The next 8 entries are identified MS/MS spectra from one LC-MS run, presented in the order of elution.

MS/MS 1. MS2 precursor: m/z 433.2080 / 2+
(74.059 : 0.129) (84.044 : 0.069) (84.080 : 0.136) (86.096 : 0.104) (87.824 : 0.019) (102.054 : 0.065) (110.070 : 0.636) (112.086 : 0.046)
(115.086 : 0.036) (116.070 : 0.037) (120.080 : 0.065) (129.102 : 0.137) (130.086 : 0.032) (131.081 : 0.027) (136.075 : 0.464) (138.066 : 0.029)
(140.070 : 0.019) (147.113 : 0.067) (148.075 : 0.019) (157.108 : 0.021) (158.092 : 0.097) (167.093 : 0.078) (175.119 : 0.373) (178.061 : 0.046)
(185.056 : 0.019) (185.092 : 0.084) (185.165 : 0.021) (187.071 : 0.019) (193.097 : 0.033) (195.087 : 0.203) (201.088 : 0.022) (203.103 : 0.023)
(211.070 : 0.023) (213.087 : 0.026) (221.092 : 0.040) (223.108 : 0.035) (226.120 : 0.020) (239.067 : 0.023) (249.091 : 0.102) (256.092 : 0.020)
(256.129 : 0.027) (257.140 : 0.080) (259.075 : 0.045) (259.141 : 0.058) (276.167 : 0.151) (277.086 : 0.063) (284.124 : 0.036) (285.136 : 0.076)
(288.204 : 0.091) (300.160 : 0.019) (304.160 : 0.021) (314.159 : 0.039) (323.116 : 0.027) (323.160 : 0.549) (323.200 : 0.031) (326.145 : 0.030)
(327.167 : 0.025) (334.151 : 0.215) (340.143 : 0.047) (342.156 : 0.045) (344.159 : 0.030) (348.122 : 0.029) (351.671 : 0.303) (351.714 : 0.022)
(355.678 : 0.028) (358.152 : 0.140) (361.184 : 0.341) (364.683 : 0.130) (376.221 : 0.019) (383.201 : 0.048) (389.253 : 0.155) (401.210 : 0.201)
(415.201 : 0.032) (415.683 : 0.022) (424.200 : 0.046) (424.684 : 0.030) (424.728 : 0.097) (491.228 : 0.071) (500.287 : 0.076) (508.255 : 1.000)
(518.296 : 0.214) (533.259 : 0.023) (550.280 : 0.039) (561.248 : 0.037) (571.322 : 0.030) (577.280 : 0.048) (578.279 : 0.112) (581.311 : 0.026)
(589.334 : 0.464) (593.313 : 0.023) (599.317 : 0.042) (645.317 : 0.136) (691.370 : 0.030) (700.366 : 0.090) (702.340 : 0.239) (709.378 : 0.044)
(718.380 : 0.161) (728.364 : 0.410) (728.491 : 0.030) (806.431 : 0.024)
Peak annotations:
- imm(T), 74.059
- imm(E-H2O), 84.044
- imm(L/I), 86.096
- imm(E), 102.054
- imm(R-NH3), 112.086
- y1-H2O, 157.108
- y1-NH3, 158.092
- y1, 175.119
- b2-CH4SO, 213.087
- a2, 249.091
- b2-H2O, 259.075
- y2-NH3, 259.141
- y2, 276.167
- b2, 277.086
- b3-CH4SO, 284.124
- b3, 348.122
- y3, 389.253
- p-CH4SO++, 401.210
- p-H2O++, 424.200
- y4-H2O, 500.287
- y4, 518.296
- y5-H2O, 571.322
- y5, 589.334
- y6-H2O, 700.366
- y6, 718.380
Leading candidate: M[+15.9949]EAELTR
Estimated confidence: 99%
Modifications: oxidation on M1
Molecular formula: C34H60N10O14S
Bonds covered: 6 of 6
Protein: Ribosomal protein RPL3 (RPL3, A0A125YQV2)
Order taken from the database: none

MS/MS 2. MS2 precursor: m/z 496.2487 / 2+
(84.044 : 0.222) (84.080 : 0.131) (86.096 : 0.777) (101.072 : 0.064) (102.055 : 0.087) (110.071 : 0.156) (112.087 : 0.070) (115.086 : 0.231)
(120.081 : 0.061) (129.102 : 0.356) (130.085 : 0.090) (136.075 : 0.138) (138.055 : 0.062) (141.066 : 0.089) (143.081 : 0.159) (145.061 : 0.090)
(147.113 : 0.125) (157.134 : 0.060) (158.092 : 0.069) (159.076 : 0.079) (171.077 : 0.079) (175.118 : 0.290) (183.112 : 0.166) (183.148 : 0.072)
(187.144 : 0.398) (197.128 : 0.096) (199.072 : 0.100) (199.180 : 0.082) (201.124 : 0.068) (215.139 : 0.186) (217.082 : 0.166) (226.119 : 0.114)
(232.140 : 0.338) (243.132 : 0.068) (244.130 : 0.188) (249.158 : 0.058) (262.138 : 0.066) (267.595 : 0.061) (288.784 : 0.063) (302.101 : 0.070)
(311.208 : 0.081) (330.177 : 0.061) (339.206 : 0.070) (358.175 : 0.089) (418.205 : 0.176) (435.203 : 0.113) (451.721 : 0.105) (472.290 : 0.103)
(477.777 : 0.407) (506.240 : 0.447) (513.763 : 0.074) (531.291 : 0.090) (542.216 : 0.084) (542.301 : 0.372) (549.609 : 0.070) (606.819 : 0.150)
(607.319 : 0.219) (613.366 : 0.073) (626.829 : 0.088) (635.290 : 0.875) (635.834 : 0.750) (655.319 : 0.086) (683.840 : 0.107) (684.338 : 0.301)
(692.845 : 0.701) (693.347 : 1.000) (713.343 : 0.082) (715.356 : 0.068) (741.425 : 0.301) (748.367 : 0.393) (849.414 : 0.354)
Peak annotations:
- imm(E-H2O), 84.044
- imm(L/I), 86.096
- imm(E), 102.055
- imm(R-NH3), 112.087
- a2, 115.086
- b2, 143.081
- y1-NH3, 158.092
- y1, 175.118
- b3-H2O, 226.119
- b3, 244.130
- b4-H2O, 339.206
- y3, 435.203
- y8-H2O++, 451.721
- y4, 506.240
- y5, 635.290
- y6, 748.367
- y7, 849.414
Leading candidate: AATLEAMER
Estimated confidence: 99%
Modifications: none
Molecular formula: C40H70N12O15S
Bonds covered: 6 of 8
Protein: Ankyrin repeat-containing protein (TGME49_216680, S8EQB0)
Order taken from the database: M7-E8

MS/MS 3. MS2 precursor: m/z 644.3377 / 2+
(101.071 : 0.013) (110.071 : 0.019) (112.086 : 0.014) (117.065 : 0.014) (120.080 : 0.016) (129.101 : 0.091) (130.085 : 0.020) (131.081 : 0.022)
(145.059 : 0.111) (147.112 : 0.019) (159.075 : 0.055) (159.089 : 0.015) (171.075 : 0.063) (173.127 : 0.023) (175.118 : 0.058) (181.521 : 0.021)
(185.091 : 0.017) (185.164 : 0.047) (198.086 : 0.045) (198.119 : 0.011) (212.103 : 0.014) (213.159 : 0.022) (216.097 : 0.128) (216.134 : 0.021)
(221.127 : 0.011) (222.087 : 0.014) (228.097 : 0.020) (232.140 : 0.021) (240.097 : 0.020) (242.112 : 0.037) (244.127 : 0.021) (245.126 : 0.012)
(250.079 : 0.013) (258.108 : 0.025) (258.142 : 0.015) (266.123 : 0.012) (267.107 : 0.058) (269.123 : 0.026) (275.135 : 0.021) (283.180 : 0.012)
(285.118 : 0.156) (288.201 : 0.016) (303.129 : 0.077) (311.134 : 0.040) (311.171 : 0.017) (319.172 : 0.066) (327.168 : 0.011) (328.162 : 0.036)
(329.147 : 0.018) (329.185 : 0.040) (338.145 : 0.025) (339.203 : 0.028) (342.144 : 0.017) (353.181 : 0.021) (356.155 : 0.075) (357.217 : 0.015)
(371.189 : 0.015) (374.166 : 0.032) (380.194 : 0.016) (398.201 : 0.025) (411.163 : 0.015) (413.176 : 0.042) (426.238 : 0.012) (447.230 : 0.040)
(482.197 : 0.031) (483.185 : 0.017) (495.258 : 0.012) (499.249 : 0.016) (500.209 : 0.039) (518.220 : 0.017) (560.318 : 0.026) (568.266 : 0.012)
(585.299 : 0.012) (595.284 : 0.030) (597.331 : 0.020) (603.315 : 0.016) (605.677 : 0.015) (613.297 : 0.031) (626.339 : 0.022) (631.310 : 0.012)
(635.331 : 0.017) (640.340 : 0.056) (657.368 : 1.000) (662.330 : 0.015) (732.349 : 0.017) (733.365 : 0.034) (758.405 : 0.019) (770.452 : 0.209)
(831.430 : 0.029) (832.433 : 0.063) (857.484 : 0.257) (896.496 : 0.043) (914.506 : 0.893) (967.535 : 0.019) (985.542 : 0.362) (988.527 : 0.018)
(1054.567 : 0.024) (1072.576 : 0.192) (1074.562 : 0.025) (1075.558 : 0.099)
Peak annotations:
- imm(Q), 101.071
- imm(R-NH3), 112.086
- a2, 117.065
- AS-CO internal, 131.081
- b2, 145.059
- AS internal, 159.075
- y1, 175.118
- b3-H2O, 198.086
- b3, 216.097
- y2, 232.140
- a4, 275.135
- b4-H2O, 285.118
- b4, 303.129
- y3, 319.172
- PLQ internal, 339.203
- b5-H2O, 356.155
- b5, 374.166
- b6-H2O, 413.176
- PLQS internal, 426.238
- y4, 447.230
- b7-H2O, 500.209
- b7, 518.220
- y5, 560.318
- b8-H2O, 613.297
- b8, 631.310
- p-H2O++, 635.331
- y6-NH3, 640.340
- y6, 657.368
- y7, 770.452
- y8, 857.484
- y9-H2O, 896.496
- y9, 914.506
- y10-H2O, 967.535
- y10, 985.542
- y11-H2O, 1054.567
- y11, 1072.576
Leading candidate: SGASAGSLPLQSGR
Estimated confidence: 99%
Modifications: none
Molecular formula: C52H90N18O20
Bonds covered: 12 of 13
Protein: Uncharacterized protein (TGME49_244460, S8GPR1)
Order taken from the database: S1-G2

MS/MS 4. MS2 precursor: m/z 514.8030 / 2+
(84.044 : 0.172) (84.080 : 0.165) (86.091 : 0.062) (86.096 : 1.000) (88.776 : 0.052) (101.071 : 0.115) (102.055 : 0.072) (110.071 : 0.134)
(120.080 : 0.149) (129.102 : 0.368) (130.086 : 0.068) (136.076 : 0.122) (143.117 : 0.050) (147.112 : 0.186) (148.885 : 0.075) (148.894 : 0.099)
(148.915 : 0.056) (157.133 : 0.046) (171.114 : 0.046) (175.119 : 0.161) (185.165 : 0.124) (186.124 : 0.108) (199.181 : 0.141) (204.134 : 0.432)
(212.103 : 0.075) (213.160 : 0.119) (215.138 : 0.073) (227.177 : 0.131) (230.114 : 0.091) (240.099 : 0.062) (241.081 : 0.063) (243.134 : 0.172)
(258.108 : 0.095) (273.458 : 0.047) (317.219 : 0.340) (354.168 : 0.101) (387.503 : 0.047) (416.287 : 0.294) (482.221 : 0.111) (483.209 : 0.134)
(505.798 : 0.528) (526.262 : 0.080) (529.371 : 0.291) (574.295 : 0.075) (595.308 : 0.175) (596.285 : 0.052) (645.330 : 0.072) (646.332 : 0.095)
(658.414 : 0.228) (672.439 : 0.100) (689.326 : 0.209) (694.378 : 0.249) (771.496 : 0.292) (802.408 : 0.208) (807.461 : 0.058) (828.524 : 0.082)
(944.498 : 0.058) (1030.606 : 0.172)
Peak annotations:
- imm(E-H2O), 84.044
- imm(K-NH3), 84.080
- imm(L/I), 86.096
- a1, 101.071
- imm(E), 102.055
- y1-H2O, 129.102
- y1-NH3, 130.086
- LG-CO internal, 143.117
- y1, 147.112
- LG internal, 171.114
- IV-CO internal, 185.165
- y2-H2O, 186.124
- y2, 204.134
- IV internal, 213.160
- EL-CO internal, 215.138
- a2, 230.114
- b2-H2O, 240.099
- b2-NH3, 241.081
- EL internal, 243.134
- b2, 258.108
- y3, 317.219
- b3-NH3, 354.168
- y4, 416.287
- b4-H2O, 482.221
- b4-NH3, 483.209
- p-H2O++, 505.798
- y5, 529.371
- b5-H2O, 595.308
- y6, 658.414
- b6-H2O, 694.378
- y7, 771.496
- b7-H2O, 807.461
Leading candidate: QELEIVLGK
Estimated confidence: 99%
Modifications: none
Molecular formula: C46H81N11O15
Bonds covered: 7 of 8
Protein: Mago nashi family protein 2, putative (TGME49_267420, S8EYX3)
Order taken from the database: Q1-E2

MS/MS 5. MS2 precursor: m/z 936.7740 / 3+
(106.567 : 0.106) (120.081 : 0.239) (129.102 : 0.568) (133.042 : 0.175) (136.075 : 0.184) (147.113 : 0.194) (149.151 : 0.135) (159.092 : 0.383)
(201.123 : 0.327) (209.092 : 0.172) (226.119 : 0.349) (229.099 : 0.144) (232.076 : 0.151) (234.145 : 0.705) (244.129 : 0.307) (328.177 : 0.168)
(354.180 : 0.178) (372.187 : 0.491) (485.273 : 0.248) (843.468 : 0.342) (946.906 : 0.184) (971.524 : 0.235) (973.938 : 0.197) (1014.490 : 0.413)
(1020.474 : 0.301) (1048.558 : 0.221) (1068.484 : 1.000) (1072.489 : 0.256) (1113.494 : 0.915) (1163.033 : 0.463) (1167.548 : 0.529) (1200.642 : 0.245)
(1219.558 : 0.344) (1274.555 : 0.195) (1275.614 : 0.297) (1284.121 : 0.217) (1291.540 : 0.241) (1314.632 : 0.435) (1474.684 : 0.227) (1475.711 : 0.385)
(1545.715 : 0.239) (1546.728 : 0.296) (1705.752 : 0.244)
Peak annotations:
- imm(F), 120.081
- y1-H2O, 129.102
- imm(C(cam)), 133.042
- y1, 147.113
- imm(W), 159.092
- b2-H2O, 226.119
- y2, 234.145
- b2, 244.129
- b3-H2O, 354.180
- b3, 372.187
- b4, 485.273
- y8, 843.468
- y9, 971.524
- y13, 1474.684
- y14, 1545.715
- y14 isotope, 1546.728
- y15, 1705.752
Leading candidate: DKQLVADFWC[+57.0215]AC[+57.0215]DDIQGRPIADSK
Estimated confidence: 90%
Modifications: carbamidomethylation on C10 and carbamidomethylation on C12
Molecular formula: C120H186N34O40S2
Bonds covered: 10 of 23
Protein: Elongation factor 1-gamma, putative (TGME49_300140, A0A125YG45)
Order taken from the database: D1-K2, V5-W9, C12-I15, G17-D22

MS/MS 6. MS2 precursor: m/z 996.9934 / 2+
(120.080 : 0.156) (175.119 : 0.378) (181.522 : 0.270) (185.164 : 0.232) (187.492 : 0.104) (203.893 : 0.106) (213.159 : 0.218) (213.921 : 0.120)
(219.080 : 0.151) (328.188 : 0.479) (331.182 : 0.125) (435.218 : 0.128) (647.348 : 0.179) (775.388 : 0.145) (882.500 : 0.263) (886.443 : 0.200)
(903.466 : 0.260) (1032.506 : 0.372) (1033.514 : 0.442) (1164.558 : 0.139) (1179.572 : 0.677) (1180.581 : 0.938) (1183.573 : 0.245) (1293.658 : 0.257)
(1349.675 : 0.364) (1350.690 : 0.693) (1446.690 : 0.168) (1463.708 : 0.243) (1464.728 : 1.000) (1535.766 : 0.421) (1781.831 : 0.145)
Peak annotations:
- imm(F), 120.080
- y1, 175.119
- a2, 185.164
- b2, 213.159
- b3, 328.188
- y6, 647.348
- y8-NH3, 886.443
- y8, 903.466
- y9, 1032.506
- y9 isotope, 1033.514
- y10, 1179.572
- y10 isotope, 1180.581
- y12, 1349.675
- y13-NH3, 1446.690
- y13, 1463.708
Leading candidate: VLDMANGLFEQQSNSLAR
Estimated confidence: 99%
Modifications: none
Molecular formula: C84H137N25O29S
Bonds covered: 9 of 17
Protein: GOLD domain-containing protein (TGME49_237250, S8EZI3)
Order taken from the database: V1-L2, M4-A5, G7-L8, S13-A17

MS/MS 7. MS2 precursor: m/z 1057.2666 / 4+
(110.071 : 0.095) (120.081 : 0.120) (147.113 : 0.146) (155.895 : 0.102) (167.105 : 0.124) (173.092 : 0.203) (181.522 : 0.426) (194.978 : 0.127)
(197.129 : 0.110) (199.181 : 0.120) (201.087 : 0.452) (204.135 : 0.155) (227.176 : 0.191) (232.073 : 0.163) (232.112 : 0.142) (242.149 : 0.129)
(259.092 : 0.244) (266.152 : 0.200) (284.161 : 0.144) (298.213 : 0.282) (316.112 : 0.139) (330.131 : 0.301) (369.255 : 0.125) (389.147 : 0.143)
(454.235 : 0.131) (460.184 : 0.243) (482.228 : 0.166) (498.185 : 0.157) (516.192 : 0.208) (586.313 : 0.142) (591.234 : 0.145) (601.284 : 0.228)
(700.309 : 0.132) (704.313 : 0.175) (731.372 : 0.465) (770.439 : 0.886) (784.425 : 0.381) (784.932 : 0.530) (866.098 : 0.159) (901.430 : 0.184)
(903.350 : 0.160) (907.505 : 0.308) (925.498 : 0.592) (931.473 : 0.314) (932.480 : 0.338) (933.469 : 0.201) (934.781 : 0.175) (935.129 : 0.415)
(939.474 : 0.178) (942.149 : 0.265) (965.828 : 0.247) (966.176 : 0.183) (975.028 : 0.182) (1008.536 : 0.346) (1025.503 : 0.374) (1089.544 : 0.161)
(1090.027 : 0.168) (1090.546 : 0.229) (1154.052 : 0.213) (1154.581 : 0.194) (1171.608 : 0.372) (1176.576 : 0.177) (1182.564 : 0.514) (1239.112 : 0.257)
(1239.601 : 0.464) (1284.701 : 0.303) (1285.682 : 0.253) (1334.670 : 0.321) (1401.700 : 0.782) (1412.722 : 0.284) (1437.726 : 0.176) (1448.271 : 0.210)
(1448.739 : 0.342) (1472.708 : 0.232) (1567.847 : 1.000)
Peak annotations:
- imm(H), 110.071
- y1, 147.113
- a2, 173.092
- b2, 201.087
- y2, 204.135
- GIA internal, 242.149
- PSV-H2O internal, 266.152
- PSV internal, 284.161
- EEG internal, 316.112
- b3, 330.131
- C[+57.0215]VE internal, 389.147
- AC[+57.0215]VE internal, 460.184
- b5-H2O, 498.185
- b5, 516.192
- y11++, 586.313
- b7, 700.309
- y8, 770.439
- y15++, 784.425
- y15++ isotope, 784.932
- y9, 907.505
- y10, 1008.536
- y11-NH3, 1154.581
- y11, 1171.608
- y12, 1284.701
- y15, 1567.847
Leading candidate: AEEEGIAC[+57.0215]VEMIAGVGEGHVNYETIPSVIYTHPEIAGVGK
Estimated confidence: 90%
Modifications: carbamidomethylation on C8
Molecular formula: C185H289N47O62S2
Bonds covered: 12 of 39
Protein: Dihydrolipoyl dehydrogenase (PDHE3II, S8F5G1)
Order taken from the database: A1-E2, E4-G5, I6-A7, C8-I25, P26-V28, P33-V38

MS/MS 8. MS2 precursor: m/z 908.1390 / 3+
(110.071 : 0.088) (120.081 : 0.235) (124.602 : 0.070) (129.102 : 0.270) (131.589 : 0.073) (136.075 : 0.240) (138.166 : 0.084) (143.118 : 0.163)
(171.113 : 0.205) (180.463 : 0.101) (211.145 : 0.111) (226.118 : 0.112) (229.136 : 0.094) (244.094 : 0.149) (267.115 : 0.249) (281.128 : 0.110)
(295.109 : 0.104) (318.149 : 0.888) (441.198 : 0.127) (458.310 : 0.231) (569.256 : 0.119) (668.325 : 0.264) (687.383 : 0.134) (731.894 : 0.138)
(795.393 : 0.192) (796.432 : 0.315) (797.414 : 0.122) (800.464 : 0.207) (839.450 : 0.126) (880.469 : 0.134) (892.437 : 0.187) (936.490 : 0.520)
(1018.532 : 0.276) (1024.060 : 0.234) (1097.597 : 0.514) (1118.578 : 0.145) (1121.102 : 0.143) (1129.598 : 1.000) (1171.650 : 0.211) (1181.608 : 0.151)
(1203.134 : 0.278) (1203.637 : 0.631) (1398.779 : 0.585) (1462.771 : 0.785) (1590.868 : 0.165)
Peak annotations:
- imm(F), 120.081
- imm(Y), 136.075
- a2, 143.118
- b2, 171.113
- PL internal, 211.145
- DQ internal, 244.094
- M[+15.9949]F-CO internal, 267.115
- M[+15.9949]F internal, 295.109
- b3, 318.149
- PDID internal, 441.198
- y4, 458.310
- PDIDQ internal, 569.256
- PDIDQV internal, 668.325
- y6, 687.383
- y13++, 731.894
- y7, 800.464
- y9, 1018.532
- y20-CH4SO++, 1097.597
- y20++, 1129.598
- y10, 1181.608
- y21++, 1203.134
- y21++ isotope, 1203.637
- y13-CH4SO, 1398.779
- y13, 1462.771
- y14, 1590.868
Leading candidate: GLM[+15.9949]FPDIDQVKPLAYAM[+15.9949]LNDVLAR
Estimated confidence: 90%
Modifications: oxidation on M3 and oxidation on M17
Molecular formula: C122H196N30O36S2
Bonds covered: 10 of 23
Protein: Kinesin heavy chain, putative (TGME49_273560, A0A125YU28)
Order taken from the database: G1-L2, P5-V10, P12-A14, A16-M17, N19-D20, V21-R24

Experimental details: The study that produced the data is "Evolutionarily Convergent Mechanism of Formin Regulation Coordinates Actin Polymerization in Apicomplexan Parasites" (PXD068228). The sample under study is from Toxoplasma gondii ME49. Experimental condition: strain: ME49; extract: in-gel tryptic digest. The proteins had been digested by trypsin. Spectra from Orbitrap Eclipse.